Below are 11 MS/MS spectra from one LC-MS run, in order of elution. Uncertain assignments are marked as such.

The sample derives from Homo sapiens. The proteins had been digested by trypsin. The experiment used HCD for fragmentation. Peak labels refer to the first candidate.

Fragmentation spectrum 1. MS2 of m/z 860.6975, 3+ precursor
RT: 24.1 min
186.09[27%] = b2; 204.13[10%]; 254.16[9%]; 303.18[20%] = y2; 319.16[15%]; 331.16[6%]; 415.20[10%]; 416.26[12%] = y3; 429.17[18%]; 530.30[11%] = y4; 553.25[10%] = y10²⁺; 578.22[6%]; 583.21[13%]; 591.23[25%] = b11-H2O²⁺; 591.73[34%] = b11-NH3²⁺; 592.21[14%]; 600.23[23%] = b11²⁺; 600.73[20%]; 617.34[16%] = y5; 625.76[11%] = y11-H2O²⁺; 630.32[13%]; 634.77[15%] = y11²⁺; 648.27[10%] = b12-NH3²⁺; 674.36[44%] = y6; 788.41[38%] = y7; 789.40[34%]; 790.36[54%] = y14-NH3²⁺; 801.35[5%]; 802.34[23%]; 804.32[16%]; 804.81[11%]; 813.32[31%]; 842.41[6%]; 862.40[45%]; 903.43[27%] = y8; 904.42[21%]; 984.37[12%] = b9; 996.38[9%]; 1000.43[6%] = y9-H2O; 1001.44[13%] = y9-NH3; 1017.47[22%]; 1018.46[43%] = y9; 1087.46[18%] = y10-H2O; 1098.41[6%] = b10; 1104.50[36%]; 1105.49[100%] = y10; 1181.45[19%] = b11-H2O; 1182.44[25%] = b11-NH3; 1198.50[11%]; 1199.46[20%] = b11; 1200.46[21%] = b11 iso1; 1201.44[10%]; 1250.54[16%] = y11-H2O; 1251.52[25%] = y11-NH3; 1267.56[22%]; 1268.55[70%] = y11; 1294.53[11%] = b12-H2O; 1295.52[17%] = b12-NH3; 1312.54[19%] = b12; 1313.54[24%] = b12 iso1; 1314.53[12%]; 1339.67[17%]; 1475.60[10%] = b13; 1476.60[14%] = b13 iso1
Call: NASEDNHSENTLYSN[+0.9840]DNGSNLQR
Confidence in the match: 0.50
Other possibilities: NASEDNHSENTLYSNDN[+0.9840]GSNLQR (0.45)
The doubt is over which residue is modified.
Protein match: Serum response factor-binding protein 1 (SRFBP1, Q8NEF9)
Location: 138-160
Species: Homo sapiens

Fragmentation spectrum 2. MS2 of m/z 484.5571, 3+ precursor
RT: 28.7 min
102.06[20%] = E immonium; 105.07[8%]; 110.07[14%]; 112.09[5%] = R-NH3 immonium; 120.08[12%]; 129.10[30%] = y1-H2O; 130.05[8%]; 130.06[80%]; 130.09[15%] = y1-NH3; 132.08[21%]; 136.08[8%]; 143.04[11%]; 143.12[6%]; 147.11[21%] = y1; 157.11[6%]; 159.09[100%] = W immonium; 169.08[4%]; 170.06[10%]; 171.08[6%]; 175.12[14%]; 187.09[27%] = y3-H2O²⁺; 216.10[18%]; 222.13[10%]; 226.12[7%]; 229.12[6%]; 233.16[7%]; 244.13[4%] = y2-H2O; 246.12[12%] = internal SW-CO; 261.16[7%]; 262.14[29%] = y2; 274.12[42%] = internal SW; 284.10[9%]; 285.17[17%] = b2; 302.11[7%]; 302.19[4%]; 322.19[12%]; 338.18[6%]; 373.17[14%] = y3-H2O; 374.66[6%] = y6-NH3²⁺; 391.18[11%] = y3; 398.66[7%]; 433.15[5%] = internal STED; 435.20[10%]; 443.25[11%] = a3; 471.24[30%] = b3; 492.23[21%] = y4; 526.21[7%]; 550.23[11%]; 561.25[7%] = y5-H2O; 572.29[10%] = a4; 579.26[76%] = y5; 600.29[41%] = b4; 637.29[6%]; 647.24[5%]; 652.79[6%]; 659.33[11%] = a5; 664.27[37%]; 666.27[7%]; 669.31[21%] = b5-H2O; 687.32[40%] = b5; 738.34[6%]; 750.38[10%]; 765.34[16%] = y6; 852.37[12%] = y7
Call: RQWESWSTEDK
Confidence in the match: 0.99
Elemental formula: C63H90N18O22
Share of listed intensity explained: 61%
Protein match: Protein cramped-like (CRAMP1, Q96RY5)
Location: 161-171
Species: Homo sapiens
Residues the ladder does not order: R1-Q2

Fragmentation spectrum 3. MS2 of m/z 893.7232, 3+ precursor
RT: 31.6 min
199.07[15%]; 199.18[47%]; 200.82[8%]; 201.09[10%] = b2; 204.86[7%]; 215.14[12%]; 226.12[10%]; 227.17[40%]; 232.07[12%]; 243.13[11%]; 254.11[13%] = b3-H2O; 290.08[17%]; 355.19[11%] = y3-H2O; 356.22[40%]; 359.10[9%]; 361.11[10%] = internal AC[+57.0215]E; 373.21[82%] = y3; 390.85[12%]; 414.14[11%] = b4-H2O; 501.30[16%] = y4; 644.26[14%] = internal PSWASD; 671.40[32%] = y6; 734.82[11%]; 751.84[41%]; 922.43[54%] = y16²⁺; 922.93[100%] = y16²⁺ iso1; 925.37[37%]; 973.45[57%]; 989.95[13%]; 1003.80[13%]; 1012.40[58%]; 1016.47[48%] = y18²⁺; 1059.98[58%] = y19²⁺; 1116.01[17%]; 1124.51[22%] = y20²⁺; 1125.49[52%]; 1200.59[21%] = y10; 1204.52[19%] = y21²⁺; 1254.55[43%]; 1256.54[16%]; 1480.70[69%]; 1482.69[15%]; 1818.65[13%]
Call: EAAC[+57.0215]ESSTPSWASDHNYN[+0.9840]AVKPEK
Confidence in the match: 0.50
Other possibilities: EAAC[+57.0215]ESSTPSWASDHN[+0.9840]YNAVKPEK (0.40)
The doubt is over which residue is modified.
Protein match: Death-inducer obliterator 1 (DIDO1, Q9BTC0)
Location: 495-518
Species: Homo sapiens

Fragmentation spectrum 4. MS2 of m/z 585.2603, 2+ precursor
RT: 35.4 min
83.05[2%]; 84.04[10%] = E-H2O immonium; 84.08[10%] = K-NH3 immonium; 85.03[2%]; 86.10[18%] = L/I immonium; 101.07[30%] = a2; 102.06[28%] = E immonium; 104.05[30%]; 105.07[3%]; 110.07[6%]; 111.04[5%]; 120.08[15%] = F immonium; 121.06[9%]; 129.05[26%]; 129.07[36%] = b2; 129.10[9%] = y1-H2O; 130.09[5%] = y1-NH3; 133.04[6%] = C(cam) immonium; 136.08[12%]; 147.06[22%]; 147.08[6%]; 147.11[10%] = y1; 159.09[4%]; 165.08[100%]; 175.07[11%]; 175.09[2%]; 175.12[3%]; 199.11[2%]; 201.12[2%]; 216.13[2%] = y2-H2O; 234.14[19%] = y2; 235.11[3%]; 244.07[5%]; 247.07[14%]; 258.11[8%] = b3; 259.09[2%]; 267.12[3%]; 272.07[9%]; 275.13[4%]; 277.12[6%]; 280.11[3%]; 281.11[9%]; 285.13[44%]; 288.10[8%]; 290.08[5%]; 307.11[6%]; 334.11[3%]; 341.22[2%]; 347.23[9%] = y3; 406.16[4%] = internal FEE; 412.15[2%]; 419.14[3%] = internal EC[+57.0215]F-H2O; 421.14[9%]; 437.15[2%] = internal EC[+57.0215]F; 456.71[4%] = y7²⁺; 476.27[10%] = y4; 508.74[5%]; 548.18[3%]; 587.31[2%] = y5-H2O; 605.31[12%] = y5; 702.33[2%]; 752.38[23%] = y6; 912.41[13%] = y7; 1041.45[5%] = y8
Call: GAEC[+57.0215]FEELSK
Confidence in the match: 0.99
Elemental formula: C49H76N12O19S
Share of listed intensity explained: 43%
Protein match: Endothelial transcription factor GATA-2 (GATA2, P23769)
Location: 410-419
Species: Homo sapiens
Residues the ladder does not order: G1-A2

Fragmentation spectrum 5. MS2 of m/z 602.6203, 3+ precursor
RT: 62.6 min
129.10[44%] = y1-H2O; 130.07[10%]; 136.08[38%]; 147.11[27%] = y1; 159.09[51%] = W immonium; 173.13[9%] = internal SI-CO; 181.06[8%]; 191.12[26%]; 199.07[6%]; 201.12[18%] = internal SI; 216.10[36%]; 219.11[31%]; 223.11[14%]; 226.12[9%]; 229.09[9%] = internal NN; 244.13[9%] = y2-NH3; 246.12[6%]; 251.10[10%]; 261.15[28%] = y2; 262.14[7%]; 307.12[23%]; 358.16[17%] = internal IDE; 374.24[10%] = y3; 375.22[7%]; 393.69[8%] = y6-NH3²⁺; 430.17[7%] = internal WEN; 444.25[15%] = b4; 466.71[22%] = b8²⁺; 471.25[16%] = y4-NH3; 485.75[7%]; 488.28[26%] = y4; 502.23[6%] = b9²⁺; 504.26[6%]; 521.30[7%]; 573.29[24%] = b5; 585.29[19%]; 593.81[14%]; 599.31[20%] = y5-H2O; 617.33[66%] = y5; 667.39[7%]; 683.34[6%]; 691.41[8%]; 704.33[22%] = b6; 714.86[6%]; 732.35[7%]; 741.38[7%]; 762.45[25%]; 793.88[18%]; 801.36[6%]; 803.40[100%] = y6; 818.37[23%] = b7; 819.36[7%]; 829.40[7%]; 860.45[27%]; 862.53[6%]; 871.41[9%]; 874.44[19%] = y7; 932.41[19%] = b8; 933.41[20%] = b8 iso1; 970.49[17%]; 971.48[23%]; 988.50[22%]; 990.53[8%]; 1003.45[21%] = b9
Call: KSIDEMNNAWENLNK
Confidence in the match: 0.99
Elemental formula: C76H120N22O27S
Share of listed intensity explained: 57%
Protein match: Microtubule-actin cross-linking factor 1, isoforms 6/7 (MACF1, O94854)
Location: 2212-2226
Species: Homo sapiens
Residues the ladder does not order: K1-D4

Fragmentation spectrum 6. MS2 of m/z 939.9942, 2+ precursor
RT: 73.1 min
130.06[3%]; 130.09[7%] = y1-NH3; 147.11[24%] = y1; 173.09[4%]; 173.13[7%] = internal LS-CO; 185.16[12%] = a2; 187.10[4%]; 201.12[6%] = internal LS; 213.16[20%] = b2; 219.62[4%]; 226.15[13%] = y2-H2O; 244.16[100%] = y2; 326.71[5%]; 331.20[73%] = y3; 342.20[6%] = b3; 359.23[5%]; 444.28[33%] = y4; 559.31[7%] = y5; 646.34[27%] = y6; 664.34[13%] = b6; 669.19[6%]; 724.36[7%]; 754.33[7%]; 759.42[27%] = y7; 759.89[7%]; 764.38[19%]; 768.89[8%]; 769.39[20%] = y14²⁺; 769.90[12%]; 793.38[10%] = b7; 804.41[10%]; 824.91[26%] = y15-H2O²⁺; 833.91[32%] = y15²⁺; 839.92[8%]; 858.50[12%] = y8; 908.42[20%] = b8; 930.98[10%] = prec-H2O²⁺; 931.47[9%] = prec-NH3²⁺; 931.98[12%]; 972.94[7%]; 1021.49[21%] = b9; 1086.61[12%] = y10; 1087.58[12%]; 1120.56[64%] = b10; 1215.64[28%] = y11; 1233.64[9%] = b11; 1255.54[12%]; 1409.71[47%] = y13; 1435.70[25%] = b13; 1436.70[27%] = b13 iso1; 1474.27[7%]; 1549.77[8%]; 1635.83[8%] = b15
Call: IVEQGHEDLVLSDISPK
Confidence in the match: 0.99
Elemental formula: C82H135N21O29
Share of listed intensity explained: 82%
Protein match: Histone-lysine N-methyltransferase 2C (KMT2C, Q8NEZ4)
Location: 4615-4631
Species: Homo sapiens
Residues the ladder does not order: I1-V2, G5-H6

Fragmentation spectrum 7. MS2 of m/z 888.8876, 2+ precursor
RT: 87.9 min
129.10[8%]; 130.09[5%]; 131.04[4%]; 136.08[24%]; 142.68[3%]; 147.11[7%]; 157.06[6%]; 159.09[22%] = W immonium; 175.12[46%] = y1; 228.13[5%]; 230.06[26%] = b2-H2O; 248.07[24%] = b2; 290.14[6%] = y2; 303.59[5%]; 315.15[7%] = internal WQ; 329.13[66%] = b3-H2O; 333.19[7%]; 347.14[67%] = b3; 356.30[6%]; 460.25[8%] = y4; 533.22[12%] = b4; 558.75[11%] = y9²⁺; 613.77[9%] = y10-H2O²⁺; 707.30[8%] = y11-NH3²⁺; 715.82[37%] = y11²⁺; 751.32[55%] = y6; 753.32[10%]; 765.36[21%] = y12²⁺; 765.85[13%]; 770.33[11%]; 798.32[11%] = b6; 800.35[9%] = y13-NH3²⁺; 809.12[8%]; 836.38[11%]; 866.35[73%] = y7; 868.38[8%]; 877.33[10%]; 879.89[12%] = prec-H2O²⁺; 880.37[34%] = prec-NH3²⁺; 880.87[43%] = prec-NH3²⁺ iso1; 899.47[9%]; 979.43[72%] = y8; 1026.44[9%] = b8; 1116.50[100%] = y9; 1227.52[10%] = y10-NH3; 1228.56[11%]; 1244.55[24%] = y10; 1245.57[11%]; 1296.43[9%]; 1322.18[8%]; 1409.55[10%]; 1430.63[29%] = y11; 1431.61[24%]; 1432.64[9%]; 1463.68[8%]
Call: C[+57.0215]SVWQHIDC[+57.0215]MGIDR
Confidence in the match: 0.99
Elemental formula: C73H113N23O23S3
Share of listed intensity explained: 77%
Protein match: Inactive histone-lysine N-methyltransferase 2E (KMT2E, Q8IZD2)
Location: 138-151
Species: Homo sapiens
Residues the ladder does not order: C1-S2, C9-M10, G11-I12

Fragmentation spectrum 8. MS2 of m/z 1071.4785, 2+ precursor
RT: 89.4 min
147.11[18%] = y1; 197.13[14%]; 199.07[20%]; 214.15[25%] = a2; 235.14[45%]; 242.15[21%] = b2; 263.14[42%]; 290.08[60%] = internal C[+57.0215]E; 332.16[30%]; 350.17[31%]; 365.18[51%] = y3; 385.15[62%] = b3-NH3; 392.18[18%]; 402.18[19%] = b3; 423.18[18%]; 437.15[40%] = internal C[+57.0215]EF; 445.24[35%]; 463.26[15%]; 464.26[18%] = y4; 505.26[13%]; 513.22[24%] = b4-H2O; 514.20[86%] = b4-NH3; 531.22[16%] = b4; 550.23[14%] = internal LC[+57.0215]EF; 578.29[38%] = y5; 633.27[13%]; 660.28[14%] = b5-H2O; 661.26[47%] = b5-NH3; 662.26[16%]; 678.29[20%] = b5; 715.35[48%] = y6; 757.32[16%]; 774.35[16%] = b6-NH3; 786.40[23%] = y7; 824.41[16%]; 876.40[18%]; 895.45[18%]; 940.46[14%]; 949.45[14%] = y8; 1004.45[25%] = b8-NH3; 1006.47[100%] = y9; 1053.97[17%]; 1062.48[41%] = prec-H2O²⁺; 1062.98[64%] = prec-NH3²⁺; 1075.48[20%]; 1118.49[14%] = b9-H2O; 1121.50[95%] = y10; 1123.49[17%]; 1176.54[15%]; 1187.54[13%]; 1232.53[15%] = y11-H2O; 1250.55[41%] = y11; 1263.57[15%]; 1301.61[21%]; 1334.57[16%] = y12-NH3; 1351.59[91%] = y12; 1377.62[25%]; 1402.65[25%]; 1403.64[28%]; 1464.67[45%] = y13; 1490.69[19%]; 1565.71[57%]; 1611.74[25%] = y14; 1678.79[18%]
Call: QLC[+57.0215]EFLTEN[+0.9840]GYAHNVSMK
Confidence in the match: 0.90
Elemental formula: C92H140N24O31S2
Share of listed intensity explained: 65%
Protein match: Kinetochore protein NDC80 homolog (NDC80, O14777)
Location: 98-115
Species: Homo sapiens
Residues the ladder does not order: Q1-L2, S16-M17

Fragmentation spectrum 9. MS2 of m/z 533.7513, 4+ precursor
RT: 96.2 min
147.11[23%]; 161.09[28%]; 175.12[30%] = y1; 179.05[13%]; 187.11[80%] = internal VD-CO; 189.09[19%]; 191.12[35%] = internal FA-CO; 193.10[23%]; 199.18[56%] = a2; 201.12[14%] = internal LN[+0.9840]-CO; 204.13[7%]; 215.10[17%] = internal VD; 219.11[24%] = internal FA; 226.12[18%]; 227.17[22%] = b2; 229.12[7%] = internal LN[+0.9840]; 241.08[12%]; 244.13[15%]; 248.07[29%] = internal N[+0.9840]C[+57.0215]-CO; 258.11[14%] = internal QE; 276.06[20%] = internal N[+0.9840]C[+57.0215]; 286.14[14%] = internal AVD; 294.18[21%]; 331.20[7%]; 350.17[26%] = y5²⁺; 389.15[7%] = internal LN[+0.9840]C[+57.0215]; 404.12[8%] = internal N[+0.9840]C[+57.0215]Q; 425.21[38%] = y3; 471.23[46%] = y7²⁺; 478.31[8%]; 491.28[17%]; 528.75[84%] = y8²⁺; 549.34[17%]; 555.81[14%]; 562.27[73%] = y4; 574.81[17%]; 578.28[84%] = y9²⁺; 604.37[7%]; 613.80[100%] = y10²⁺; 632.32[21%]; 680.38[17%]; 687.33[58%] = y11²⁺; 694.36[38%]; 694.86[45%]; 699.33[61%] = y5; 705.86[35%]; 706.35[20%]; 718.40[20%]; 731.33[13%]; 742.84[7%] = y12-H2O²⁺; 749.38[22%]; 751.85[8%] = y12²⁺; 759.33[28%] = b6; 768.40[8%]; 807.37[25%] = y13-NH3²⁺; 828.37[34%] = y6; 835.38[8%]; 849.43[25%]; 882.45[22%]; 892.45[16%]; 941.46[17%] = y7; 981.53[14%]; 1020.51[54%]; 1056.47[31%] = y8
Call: LLN[+0.9840]C[+57.0215]QEFAVDLEHHSYR
Confidence in the match: 0.70
Other possibilities: LLNC[+57.0215]Q[+0.9840]EFAVDLEHHSYR (0.30)
The doubt is over which residue is modified.
Protein match: Exosome complex component 10 (EXOSC10, Q01780)
Location: 304-320
Species: Homo sapiens

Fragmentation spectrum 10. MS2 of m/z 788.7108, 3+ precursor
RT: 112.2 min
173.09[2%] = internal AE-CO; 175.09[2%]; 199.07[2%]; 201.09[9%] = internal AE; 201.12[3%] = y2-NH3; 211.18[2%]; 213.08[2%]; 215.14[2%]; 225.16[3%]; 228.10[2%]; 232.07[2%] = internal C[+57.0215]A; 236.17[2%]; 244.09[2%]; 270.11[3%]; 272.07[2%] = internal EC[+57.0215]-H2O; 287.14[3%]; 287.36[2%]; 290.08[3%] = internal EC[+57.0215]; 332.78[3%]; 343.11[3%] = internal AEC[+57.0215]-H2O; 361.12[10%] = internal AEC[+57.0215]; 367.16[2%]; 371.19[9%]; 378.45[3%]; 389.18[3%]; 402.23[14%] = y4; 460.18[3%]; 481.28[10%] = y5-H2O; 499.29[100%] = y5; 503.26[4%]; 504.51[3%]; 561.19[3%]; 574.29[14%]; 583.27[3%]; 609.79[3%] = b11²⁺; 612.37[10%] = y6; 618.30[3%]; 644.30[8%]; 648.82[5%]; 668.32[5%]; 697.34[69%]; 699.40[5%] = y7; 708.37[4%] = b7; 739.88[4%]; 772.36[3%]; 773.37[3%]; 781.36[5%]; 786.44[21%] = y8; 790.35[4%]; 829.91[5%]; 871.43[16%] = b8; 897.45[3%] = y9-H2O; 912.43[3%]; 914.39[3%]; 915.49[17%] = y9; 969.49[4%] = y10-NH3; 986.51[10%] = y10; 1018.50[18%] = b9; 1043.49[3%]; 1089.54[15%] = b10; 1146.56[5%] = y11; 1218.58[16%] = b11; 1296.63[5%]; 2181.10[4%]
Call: VLHGVSDYFAEC[+57.0215]AESSLPPSAK
Confidence in the match: 0.99
Elemental formula: C104H158N26O35S
Share of listed intensity explained: 59%
Protein match: Protein SLX4IP (SLX4IP, Q5VYV7)
Location: 139-160
Species: Homo sapiens
Residues the ladder does not order: V1-D7, P19-K22

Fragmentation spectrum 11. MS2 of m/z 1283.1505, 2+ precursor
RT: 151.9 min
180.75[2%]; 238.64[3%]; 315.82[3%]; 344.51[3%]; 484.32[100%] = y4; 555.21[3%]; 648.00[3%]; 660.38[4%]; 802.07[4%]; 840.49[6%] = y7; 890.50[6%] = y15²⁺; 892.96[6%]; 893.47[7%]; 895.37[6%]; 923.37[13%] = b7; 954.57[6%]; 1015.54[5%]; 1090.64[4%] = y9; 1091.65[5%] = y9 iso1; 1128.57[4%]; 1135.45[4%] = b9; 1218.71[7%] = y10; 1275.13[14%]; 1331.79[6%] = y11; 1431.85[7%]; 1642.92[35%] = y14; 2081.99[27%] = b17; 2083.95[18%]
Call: YFVESC[+57.0215]HPDVIQHLLQDPVIR
Confidence in the match: 0.90
Elemental formula: C116H177N31O33S
Share of listed intensity explained: 69%
Protein match: General transcription and DNA repair factor IIH helicase/translocase subunit XPB (ERCC3, P19447)
Location: 175-195
Species: Homo sapiens
Residues the ladder does not order: Y1-C6, P8-D9, H13-L14, L15-D17, P18-R21